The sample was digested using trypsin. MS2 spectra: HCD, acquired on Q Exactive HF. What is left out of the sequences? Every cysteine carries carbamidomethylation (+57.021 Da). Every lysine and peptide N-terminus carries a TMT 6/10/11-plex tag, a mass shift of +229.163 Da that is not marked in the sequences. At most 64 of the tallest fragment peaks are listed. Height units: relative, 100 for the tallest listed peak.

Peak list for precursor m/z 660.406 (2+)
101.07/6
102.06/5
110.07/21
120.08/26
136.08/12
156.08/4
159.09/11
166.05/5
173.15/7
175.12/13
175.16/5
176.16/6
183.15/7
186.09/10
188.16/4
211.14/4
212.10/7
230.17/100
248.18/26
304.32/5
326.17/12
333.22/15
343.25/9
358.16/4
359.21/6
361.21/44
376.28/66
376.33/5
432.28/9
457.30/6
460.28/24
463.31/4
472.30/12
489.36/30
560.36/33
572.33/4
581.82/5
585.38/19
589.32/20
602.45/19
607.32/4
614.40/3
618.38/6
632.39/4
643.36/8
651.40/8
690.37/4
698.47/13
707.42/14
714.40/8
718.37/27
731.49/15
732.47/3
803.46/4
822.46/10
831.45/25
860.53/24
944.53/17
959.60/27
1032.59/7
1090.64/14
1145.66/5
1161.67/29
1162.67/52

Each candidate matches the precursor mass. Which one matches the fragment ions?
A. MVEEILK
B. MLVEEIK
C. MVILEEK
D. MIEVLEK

Best fit: A
Matches (b and y ions) = 12 for A, 6 for B, 6 for C and 4 for D.

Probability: 99%
Identified fragments:
mz,ion
102.06,imm. E
230.17,cleaved tag
333.22,a1+
358.16,int(VEE)
361.21,b1+
376.28,y1+
432.28,a2+
460.28,b2+
489.36,y2+
589.32,b3+
602.45,y3+
651.40,parent-H2O++
690.37,a4+
718.37,b4+
731.49,y4+
831.45,b5+
860.53,y5+
944.53,b6+
959.60,y6+